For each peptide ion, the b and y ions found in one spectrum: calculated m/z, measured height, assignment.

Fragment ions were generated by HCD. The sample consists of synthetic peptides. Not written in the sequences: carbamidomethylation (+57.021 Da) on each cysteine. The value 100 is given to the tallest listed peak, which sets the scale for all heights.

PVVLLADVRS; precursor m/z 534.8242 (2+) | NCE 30
197.128 82 <b2+>
296.197 55 <b3+>
361.219 8 <y3+>
409.281 23 <b4+>
476.246 8 <y4+>
522.365 6 <b5+>
547.283 43 <y5+>
593.402 1 <b6+>
660.367 56 <y6+>
773.452 64 <y7+>
872.520 100 <y8+>
971.588 13 <y9+>

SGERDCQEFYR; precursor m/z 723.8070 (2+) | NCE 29
145.061 11 <b2+>
175.119 99 <y1+>
274.103 9 <b3+>
338.182 28 <y2+>
417.164 8 <b7++>
430.204 20 <b4+>
481.685 25 <b8++>
485.251 75 <y3+>
545.231 62 <b5+>
555.219 10 <b9++>
587.259 80 <y8++>
614.293 27 <y4+>
636.751 2 <b10++>
651.780 7 <y9++>
680.291 11 <y10++>
705.262 12 <b6+>
742.352 22 <y5+>
833.321 20 <b7+>
902.383 85 <y6+>
962.363 100 <b8+>
1017.409 54 <y7+>
1109.432 56 <b9+>
1272.495 41 <b10+>

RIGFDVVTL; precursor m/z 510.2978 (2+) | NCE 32
132.102 25 <y1+>
233.150 73 <y2+>
295.158 1 <b5++>
344.692 2 <b6++>
444.751 9 <b8++>
474.282 2 <b4+>
589.309 87 <b5+>
688.378 100 <b6+>
787.446 85 <b7+>
888.494 14 <b8+>

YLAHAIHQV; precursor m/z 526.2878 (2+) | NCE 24
246.145 24 <y2+>
277.155 36 <b2+>
348.192 10 <b3+>
352.696 22 <y6++>
383.204 19 <y3+>
388.214 65 <y7++>
403.719 7 <b7++>
444.756 21 <y8++>
467.748 100 <b8++>
485.251 14 <b4+>
496.288 11 <y4+>
556.288 14 <b5+>
567.325 25 <y5+>
669.372 20 <b6+>
704.384 29 <y6+>
775.421 57 <y7+>
806.431 48 <b7+>
888.505 2 <y8+>

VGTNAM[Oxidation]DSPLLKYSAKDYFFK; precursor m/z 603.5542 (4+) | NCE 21
157.097 2 <b2+>
540.633 2 <y13+++>
569.643 5 <y14+++>
604.313 100 <y4+>
656.997 3 <y16+++>
657.656 2 <b18+++>
680.676 3 <y17+++>
718.691 4 <y18+++>
752.373 7 <y19+++>
771.380 12 <y20+++>
810.445 4 <y13++>